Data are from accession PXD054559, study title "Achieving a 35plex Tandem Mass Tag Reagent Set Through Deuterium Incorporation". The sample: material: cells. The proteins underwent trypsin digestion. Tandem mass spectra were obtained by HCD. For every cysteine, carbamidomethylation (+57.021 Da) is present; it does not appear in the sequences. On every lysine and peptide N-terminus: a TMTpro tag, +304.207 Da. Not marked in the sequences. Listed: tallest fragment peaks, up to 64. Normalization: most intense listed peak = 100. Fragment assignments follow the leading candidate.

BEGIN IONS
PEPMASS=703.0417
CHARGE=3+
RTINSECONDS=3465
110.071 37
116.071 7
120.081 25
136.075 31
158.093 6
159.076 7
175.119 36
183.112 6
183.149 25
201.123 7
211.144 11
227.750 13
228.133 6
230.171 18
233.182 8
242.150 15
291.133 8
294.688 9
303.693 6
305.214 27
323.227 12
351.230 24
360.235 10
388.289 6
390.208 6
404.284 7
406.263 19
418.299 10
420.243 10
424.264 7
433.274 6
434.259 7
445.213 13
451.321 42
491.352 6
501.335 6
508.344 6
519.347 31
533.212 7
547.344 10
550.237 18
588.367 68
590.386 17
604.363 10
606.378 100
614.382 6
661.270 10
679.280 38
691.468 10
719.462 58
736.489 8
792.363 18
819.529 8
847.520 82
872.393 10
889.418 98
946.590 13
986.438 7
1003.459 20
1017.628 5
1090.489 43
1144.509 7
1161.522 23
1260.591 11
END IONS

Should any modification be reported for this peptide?
The answer is no.

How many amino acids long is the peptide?
Length: 16 residues.

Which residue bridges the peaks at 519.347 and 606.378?
For a gap of 87.031, the match is serine (S), with residue mass 87.032.

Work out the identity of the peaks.
175.12 (y1 +R) | 390.21 (y3 +SQ) | 550.24 (y4 +C) | 679.28 (y5 +E) | 792.36 (y6 +I) | 889.42 (y7 +P) | 445.21 (y7++) | 1003.46 (y8 +N) | 1090.49 (y9 +S) | 1161.52 (y10 +A) | 1260.59 (y11 +V) | 406.26 (b1 +T) | 519.35 (b2 +L) | 606.38 (b3 +S) | 719.46 (b4 +L) | 847.52 (b5 +Q) | 946.59 (b6 +V) | 1017.63 (b7 +A) | 158.09 (y1-NH3) | 533.21 (y4-NH3) | 661.27 (y5-H2O) | 872.39 (y7-NH3) | 986.44 (y8-NH3) | 1144.51 (y10-NH3) | 501.34 (b2-H2O) | 588.37 (b3-H2O) | 491.35 (a2) | 691.47 (a4) | 819.53 (a5) | 159.08 (int. AS) | 183.11 (int. LS-H2O) | 183.15 (int. PI-CO) | 201.12 (int. LS) | 211.14 (int. PI) | 228.13 (int. QV) | 242.15 (int. LQ) | 305.21 (intact tag)

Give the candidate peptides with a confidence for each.
TLSLQVASNPIECSQR, firm

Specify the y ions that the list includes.
y1, y3, y4, y5, y6, y7, y8, y9, y10 and y11.